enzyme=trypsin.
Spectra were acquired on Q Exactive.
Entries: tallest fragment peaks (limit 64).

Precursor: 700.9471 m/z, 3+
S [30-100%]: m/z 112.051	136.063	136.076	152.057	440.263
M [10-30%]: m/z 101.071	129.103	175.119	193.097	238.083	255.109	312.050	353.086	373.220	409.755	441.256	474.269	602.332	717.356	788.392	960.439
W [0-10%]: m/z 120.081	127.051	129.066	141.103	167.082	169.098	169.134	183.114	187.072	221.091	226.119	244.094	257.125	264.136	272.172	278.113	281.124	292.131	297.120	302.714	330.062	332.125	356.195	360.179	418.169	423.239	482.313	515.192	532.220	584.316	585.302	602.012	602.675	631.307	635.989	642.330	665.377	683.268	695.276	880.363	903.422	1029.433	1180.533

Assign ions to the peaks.
175.119 y1 +R, 373.220 y3 +PT, 474.269 y4 +T, 602.332 y5 +Q, 717.356 y6 +D, 788.392 y7 +A, 903.422 y8 +D, 960.439 y9 +G, 1180.533 y11 +GY, 353.086 b3 +S[Phospho]GQ, 356.195 y3-17, 584.316 y5-18, 585.302 y5-17, 127.051 b2-98, 255.109 b3-98, 418.169 b4-98, 532.220 b6-98, 880.363 b9-98, 695.276 p-17^3, 244.094 internal GDA, 278.113 internal YGG, 101.071 Q immonium, 136.076 Y immonium

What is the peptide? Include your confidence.
S[Phospho]GQYGGYQGYGDADQTPTR
Chance of being right: 0.99

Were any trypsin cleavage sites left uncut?
None were missed.

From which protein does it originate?
AMP binding domain-containing protein (NCU00239, U9W365), residues 1789 to 1807.